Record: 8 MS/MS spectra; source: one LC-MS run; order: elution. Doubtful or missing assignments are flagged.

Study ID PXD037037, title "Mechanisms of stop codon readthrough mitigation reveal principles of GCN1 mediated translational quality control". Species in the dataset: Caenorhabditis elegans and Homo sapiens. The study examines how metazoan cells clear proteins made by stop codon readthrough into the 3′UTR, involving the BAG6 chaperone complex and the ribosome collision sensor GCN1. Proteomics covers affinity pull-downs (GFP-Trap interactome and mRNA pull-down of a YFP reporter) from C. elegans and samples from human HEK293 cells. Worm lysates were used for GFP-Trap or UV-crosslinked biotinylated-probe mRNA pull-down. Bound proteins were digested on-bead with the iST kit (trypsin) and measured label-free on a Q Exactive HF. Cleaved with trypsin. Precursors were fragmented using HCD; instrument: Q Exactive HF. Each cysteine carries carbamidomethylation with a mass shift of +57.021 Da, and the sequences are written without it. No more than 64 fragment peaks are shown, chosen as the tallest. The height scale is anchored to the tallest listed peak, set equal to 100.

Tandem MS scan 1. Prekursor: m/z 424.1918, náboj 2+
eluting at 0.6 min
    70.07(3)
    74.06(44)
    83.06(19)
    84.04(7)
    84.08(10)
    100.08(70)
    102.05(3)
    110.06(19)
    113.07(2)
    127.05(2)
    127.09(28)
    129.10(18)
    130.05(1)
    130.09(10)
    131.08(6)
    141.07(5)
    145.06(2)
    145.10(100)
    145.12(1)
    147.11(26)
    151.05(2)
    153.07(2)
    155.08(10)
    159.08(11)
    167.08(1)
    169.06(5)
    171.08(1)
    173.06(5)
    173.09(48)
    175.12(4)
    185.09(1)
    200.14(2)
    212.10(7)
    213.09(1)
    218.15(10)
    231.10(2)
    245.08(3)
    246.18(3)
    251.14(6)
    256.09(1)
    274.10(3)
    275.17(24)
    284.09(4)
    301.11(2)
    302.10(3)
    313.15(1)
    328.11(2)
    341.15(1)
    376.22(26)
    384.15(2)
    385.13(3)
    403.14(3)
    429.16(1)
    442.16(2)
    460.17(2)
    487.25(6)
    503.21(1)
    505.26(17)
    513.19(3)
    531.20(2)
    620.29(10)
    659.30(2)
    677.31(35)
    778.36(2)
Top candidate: (pyro)-QTDTGSQK (0.90)
Taxon: Homo sapiens
Marked peaks:
74.06,imm T
84.04,a1
84.08,imm K-NH3
129.10,y1-H2O
130.09,y1-NH3
147.11,y1
185.09,a2
213.09,b2
275.17,y2
328.11,b3
429.16,b4

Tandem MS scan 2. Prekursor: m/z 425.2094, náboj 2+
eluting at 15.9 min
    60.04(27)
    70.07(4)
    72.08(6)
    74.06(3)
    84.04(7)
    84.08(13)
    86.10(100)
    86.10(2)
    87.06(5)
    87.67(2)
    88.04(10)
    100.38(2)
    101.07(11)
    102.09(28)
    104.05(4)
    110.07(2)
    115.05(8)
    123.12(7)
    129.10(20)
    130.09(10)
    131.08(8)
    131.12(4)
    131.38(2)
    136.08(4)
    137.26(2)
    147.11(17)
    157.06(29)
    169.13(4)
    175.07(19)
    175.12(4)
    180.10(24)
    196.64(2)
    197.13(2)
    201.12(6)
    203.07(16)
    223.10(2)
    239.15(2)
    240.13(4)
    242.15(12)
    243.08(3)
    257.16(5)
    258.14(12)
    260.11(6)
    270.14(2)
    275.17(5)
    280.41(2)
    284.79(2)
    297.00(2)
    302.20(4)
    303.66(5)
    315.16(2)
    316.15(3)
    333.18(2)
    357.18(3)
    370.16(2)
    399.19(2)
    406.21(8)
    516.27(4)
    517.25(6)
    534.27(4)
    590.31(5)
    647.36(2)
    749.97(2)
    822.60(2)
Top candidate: SDLQMQK (0.99)
Taxon: Homo sapiens
Marked peaks:
60.04,a1
84.04,imm Q-NH3
84.08,imm K-NH3
86.10,imm L/I
88.04,imm D
101.07,imm Q
104.05,imm M
129.10,y1-H2O
130.09,y1-NH3
147.11,y1
175.07,a2
203.07,b2
242.15,int LQ
257.16,y2-H2O
258.14,y2-NH3
260.11,int QM
275.17,y2
316.15,b3
357.18,int DLQ
406.21,y3
517.25,y4-NH3
534.27,y4
647.36,y5

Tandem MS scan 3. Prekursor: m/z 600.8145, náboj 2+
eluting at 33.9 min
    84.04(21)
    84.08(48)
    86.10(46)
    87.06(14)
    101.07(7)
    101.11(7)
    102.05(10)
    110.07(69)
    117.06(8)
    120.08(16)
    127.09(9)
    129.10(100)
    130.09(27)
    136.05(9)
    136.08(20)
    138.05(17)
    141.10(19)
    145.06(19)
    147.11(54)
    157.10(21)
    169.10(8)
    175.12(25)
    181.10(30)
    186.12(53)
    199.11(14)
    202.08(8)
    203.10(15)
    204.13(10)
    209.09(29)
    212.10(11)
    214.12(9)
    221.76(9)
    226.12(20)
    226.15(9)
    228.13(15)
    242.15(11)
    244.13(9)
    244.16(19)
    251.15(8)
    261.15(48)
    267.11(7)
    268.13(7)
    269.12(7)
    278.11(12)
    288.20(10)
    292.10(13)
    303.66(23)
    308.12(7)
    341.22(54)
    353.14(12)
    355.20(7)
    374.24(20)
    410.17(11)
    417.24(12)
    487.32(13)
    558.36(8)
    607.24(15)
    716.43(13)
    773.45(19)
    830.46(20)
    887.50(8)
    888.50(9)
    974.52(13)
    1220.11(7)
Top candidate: EPSGGGGTALLNK (0.99)
Taxon: Homo sapiens
Marked peaks:
84.04,imm E-H2O
84.08,imm K-NH3
86.10,imm L/I
87.06,imm N
101.11,imm K
102.05,a1
129.10,y1-H2O
130.09,y1-NH3
147.11,y1
199.11,a2
202.08,int SGG
209.09,b2-H2O
244.13,y2-NH3
261.15,y2
341.22,int LLN
353.14,b4-H2O
374.24,y3
410.17,b5-H2O
487.32,y4
558.36,y5
716.43,y7
773.45,y8
830.46,y9
887.50,y10
888.50,y10 M+1
974.52,y11

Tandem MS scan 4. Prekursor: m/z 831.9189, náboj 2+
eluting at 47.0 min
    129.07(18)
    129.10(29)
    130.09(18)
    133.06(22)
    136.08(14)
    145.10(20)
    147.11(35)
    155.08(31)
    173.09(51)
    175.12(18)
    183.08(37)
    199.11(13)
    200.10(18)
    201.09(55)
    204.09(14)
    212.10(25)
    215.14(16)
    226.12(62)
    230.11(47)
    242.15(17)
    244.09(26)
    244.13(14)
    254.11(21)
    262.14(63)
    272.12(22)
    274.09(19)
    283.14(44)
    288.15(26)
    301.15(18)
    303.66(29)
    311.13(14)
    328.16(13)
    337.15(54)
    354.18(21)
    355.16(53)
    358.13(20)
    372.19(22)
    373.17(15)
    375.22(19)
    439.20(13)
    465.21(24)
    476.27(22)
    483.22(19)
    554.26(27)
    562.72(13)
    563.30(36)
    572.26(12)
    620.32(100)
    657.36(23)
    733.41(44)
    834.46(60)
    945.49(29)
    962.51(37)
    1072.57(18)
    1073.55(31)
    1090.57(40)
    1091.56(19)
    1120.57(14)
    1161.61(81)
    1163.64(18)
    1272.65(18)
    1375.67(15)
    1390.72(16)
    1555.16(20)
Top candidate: no confident match

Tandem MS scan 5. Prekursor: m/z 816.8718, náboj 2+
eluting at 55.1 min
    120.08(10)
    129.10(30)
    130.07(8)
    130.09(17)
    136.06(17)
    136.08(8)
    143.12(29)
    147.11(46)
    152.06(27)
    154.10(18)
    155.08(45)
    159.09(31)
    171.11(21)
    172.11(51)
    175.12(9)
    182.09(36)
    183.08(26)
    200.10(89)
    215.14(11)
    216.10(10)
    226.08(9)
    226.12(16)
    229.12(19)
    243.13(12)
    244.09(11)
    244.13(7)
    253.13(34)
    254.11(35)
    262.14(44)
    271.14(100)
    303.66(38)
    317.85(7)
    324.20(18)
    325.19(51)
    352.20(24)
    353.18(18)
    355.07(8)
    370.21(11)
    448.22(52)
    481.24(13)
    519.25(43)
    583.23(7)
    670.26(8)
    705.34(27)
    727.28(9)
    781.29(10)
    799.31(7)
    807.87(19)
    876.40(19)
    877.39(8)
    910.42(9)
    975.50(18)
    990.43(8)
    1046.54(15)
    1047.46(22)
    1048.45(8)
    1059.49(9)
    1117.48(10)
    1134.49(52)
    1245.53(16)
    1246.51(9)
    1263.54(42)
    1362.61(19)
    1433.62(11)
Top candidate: QAAVESGNGNWAWDK (0.99)
Taxon: Homo sapiens
Marked peaks:
129.10,y1-H2O
130.09,y1-NH3
143.12,int AV-CO
147.11,y1
159.09,imm W
171.11,int AV
172.11,a2
182.09,b2-H2O
183.08,b2-NH3
200.10,b2
229.12,int VE
244.13,y2-H2O
253.13,b3-H2O
254.11,b3-NH3
262.14,y2
271.14,b3
352.20,b4-H2O
353.18,b4-NH3
370.21,b4
448.22,y3
481.24,b5-H2O
519.25,y4
705.34,y5
807.87,prec-H2O^2+
876.40,y7
1047.46,y9
1134.49,y10
1245.53,y11-H2O
1246.51,y11-NH3
1263.54,y11
1362.61,y12

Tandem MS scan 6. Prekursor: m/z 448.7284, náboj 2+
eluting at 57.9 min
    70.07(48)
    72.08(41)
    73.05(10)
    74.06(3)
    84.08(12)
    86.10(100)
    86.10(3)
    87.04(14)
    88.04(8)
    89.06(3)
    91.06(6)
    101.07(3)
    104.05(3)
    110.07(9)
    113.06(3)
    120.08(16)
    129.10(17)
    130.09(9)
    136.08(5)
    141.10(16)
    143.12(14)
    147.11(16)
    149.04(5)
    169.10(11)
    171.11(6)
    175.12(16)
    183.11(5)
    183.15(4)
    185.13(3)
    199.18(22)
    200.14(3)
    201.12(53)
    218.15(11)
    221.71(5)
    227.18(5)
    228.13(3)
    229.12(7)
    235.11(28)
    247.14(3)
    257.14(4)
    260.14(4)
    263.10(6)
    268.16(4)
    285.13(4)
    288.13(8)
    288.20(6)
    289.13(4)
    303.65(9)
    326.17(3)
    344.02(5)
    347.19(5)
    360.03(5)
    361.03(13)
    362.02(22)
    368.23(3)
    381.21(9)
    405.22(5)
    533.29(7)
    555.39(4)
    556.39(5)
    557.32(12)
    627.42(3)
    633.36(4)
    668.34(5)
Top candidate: DLTWYAK (0.30)
Marked peaks:
74.06,imm T
84.08,imm K-NH3
86.10,imm L/I
88.04,a1
129.10,y1-H2O
130.09,y1-NH3
136.08,imm Y
147.11,y1
200.14,y2-H2O
201.12,a2
218.15,y2
229.12,b2
381.21,y3
668.34,y5

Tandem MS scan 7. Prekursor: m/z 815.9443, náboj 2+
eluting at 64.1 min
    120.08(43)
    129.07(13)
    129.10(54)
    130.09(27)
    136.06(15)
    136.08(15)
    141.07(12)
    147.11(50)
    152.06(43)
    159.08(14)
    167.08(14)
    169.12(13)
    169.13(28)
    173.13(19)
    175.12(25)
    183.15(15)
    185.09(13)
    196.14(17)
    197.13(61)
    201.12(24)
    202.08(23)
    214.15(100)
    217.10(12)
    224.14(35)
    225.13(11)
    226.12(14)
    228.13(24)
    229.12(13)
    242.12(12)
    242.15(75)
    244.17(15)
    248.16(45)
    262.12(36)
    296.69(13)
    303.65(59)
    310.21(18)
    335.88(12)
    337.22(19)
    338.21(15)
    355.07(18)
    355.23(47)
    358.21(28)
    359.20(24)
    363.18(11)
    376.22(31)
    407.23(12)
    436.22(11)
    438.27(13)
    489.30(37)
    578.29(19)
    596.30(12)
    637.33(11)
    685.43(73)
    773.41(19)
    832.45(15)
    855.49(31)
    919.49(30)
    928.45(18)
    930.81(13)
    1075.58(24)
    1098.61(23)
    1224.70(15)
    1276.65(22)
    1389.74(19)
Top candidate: QLLNSGVSM(ox)PVIQTK (0.99)
Taxon: Homo sapiens
Marked peaks:
129.10,y1-H2O
130.09,y1-NH3
147.11,y1
169.13,int PV-CO
197.13,int PV
202.08,int NS
214.15,a2
224.14,b2-H2O
225.13,b2-NH3
228.13,int LN
242.15,b2
248.16,y2
310.21,int PVI
337.22,b3-H2O
338.21,b3-NH3
355.23,b3
358.21,y3-H2O
359.20,y3-NH3
376.22,y3
438.27,int PVIQ
489.30,y4
596.30,b6-NH3
685.43,y6
832.45,y7
855.49,y8-CH4SO
919.49,y8
928.45,b9-H2O
1075.58,y10
1098.61,y11-CH4SO
1276.65,y12
1389.74,y13

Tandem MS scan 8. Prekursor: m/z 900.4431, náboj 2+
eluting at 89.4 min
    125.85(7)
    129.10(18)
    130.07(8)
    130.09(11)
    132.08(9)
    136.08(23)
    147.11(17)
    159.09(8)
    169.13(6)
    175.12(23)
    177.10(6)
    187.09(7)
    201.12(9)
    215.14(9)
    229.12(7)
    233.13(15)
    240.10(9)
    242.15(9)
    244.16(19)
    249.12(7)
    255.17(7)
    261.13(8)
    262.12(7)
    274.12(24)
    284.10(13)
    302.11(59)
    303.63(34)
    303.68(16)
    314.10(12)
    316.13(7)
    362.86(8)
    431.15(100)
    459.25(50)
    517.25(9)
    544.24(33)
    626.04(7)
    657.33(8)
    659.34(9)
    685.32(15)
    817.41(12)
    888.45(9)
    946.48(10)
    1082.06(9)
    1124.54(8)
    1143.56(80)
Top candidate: DWELLPSAAASAEPQSK (0.99)
Taxon: Homo sapiens
Marked peaks:
129.10,y1-H2O
130.09,y1-NH3
147.11,y1
159.09,imm W
274.12,a2
284.10,b2-H2O
302.11,b2
316.13,int WE
431.15,b3
459.25,y4
544.24,b4
657.33,b5
659.34,y6
817.41,y8
1143.56,y12